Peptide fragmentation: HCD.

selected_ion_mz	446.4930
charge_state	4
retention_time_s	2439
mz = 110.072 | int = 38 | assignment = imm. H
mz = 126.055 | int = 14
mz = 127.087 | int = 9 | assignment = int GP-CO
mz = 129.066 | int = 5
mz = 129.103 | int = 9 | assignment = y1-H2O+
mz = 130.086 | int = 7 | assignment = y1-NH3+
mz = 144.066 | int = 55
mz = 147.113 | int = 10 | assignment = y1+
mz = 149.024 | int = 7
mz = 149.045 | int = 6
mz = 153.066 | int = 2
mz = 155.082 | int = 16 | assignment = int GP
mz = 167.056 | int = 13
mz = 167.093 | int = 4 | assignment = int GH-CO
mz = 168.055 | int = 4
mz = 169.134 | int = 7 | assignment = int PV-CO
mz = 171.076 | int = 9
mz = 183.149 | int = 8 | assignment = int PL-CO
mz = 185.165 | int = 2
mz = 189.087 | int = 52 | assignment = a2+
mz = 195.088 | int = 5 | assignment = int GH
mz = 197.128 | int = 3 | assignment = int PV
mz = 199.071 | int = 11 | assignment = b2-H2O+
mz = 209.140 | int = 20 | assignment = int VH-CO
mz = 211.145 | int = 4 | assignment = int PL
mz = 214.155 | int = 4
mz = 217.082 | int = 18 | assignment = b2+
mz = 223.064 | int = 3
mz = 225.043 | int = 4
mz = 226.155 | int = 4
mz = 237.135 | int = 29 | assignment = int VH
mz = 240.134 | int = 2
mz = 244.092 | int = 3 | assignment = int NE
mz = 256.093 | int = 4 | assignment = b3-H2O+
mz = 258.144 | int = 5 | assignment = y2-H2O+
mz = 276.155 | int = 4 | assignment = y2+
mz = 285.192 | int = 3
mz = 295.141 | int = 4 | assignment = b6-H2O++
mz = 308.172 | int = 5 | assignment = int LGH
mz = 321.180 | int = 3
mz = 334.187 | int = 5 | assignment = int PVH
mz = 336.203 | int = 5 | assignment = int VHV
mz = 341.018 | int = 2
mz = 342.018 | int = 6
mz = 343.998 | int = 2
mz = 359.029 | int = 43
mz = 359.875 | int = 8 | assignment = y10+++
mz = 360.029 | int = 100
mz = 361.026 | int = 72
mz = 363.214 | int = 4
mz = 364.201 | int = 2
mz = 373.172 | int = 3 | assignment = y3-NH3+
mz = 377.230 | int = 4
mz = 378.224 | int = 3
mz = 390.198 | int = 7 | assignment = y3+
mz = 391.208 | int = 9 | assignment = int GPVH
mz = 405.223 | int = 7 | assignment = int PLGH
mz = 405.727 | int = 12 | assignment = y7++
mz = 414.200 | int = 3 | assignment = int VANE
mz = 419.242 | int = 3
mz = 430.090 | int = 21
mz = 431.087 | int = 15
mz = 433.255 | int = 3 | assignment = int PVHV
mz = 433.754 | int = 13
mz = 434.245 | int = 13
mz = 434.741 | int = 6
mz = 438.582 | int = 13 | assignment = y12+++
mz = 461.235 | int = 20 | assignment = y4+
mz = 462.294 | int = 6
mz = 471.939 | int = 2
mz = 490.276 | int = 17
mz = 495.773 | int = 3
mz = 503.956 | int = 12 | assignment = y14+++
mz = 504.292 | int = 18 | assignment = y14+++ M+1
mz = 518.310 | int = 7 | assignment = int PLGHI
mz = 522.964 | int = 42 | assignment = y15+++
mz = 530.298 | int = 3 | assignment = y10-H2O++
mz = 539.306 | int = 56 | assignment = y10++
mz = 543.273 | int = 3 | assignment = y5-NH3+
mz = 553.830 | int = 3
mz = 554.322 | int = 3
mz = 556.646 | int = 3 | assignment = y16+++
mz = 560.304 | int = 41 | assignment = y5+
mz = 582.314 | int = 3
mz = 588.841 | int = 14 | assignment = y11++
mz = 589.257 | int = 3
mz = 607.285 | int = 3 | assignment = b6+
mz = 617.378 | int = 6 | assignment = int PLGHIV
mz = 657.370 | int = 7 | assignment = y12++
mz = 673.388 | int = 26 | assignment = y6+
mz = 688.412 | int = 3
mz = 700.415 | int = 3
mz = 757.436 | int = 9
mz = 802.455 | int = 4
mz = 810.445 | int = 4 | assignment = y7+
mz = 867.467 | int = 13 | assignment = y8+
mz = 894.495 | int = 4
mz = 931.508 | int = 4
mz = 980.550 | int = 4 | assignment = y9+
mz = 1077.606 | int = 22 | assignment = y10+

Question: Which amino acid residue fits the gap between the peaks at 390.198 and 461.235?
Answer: The gap equals 71.037 and corresponds to alanine (A), which has a residue mass of 71.037.

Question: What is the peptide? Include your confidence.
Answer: DTGPVHVPLGHIVANEK
Certainty: confident, 99%

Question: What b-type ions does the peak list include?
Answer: b2 and b6.